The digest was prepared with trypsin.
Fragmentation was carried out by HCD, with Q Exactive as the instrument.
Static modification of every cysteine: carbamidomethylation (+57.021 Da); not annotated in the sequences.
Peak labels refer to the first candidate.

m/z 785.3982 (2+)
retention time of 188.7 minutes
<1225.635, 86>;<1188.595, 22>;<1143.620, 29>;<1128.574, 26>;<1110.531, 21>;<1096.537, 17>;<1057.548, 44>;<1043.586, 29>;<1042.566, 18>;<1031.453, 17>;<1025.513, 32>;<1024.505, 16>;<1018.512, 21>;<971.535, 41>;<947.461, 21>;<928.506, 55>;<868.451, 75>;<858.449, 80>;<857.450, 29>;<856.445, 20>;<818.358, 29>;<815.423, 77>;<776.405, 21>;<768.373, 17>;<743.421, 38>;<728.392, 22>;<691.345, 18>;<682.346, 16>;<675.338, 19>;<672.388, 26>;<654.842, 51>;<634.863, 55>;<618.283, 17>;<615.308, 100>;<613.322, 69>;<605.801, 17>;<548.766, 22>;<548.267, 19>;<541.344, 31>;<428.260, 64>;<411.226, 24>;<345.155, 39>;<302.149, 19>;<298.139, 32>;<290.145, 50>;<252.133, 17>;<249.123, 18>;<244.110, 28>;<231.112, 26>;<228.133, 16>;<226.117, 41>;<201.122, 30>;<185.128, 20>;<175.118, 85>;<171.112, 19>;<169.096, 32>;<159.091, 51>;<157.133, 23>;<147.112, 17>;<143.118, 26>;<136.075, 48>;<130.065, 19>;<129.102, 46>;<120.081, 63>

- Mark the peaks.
  y5 615.308
y11 1225.635
y1 175.118
y7 815.423
y11++ 613.322
y8 928.506
y12-H2O++ 654.842
imm. W 159.091
y2 290.145
y9 1057.548
b3 345.155
int. PAE 298.139
b2 244.110
int. PAEL 411.226
y6 728.392

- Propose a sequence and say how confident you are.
  - WGTPAELSLPLDDR - 0.99